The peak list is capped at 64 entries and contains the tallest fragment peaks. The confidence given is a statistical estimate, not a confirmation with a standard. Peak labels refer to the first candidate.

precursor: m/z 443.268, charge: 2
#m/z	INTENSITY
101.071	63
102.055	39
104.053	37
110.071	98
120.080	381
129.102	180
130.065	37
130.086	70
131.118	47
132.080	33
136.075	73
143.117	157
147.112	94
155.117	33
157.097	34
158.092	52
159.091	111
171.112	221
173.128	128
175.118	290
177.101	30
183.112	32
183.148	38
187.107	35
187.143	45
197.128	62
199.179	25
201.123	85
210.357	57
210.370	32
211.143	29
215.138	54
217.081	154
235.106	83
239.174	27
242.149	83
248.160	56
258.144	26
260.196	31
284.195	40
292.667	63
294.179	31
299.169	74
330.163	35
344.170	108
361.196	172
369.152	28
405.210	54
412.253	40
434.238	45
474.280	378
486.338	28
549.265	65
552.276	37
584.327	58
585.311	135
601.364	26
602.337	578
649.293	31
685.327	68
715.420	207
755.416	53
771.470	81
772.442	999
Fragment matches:
| m/z | ion |
|---|---|
| 175.12 | y(1) +R |
| 361.20 | y(2) +W |
| 474.28 | y(3) +I |
| 602.34 | y(4) +Q |
| 715.42 | y(5) +L |
| 772.44 | y(6) +G |
| 171.11 | b(2) +LG |
| 284.20 | b(3) +L |
| 412.25 | b(4) +Q |
| 158.09 | y(1)-NH3 |
| 344.17 | y(2)-NH3 |
| 584.33 | y(4)-H2O |
| 585.31 | y(4)-NH3 |
| 755.42 | y(6)-NH3 |
| 143.12 | a(2) |
| 242.15 | int. LQ |
| 299.17 | int. GLQ |
| 101.07 | immonium Q |
| 159.09 | immonium W |
Peptide call: LGLQIWR [0.99]
Chemical formula: C42H68N12O9
Calculated mass: 884.5232 Da
Protein match: Gelsolin-like protein 1 (LOC116300249, A0A6P8I8P5)
Residues: 43-49

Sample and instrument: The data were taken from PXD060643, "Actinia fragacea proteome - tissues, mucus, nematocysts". The sample comes from Actinia fragacea. Proteome survey of the sea anemone Actinia fragacea, comparing the venomous nematocyst extract with four tissues (acrorhagi, tentacles, mesenteric filaments, column) and mucus secretion. Nematocysts were isolated from pooled tentacles of specimen batches, and tissues and mucus were dissected from three specimens, to catalogue toxins, antimicrobial peptides and other bioactive proteins. Sample conditions: extract: SDT buffer protein extract, trypsin digest. Proteolysis was carried out with trypsin. Acquired on Q Exactive HF with HCD.